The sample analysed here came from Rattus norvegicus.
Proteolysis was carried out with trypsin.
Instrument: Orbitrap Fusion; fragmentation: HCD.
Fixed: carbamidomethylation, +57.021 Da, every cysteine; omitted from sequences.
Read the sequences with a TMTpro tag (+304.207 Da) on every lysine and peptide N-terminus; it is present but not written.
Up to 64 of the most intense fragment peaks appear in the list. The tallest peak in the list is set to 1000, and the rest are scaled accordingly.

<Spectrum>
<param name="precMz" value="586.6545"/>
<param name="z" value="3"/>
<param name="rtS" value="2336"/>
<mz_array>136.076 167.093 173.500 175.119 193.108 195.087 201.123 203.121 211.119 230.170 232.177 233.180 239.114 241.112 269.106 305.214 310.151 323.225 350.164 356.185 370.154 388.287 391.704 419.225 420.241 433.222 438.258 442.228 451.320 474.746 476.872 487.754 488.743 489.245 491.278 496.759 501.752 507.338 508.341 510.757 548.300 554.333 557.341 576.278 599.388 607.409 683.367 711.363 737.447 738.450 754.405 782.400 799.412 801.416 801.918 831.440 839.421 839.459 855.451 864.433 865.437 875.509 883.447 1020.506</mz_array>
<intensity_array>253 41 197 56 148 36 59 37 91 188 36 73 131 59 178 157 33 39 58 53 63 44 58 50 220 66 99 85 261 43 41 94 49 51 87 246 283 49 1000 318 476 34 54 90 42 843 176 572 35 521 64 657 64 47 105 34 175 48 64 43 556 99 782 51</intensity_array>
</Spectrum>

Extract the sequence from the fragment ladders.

The 3+ precursor ion, m/z 586.6545, has neutral mass 1756.942 Da.

y ladder, read from the C-terminal end, beginning with water plus a proton (19.018):
y1 451.320: +432.302 = K(+304.21)
y2 508.341: +57.021 = G
y3 607.409: +99.068 = V
y4 738.450: +131.041 = M
y5 875.509: +137.059 = H
How far from the last y ion to MH+? 882.44 = unidentified residues

From a start of one proton (1.007), the b ions read from the N-terminal end:
b1 420.241: +419.234 = D with the terminal +304.21
b2 491.278: +71.037 = A
b3 548.300: +57.022 = G
b4 711.363: +163.063 = Y
b5 782.400: +71.037 = A
b6 883.447: +101.047 = T
b7 1020.506: +137.059 = H

The assignment is DAGYATHMVGK, and calculation gives its mass as 1756.943 Da.

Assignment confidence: near certain
Annotation:
  451.320 y1
  508.341 y2
  607.409 y3
  738.450 y4
  875.509 y5
  438.258 y5++
  420.241 b1
  491.278 b2
  548.300 b3
  711.363 b4
  782.400 b5
  883.447 b6
  1020.506 b7
  510.757 b7++
  576.278 b8++
  865.437 b6-H2O
  501.752 b7-H2O++
  683.367 a4
  754.405 a5
  855.451 a6
  211.119 internal TH-CO
  239.114 internal TH
  241.112 internal HM-CO
  269.106 internal HM
  310.151 internal ATH
  370.154 internal THM
  136.076 imm(Y)
  305.214 cleaved tag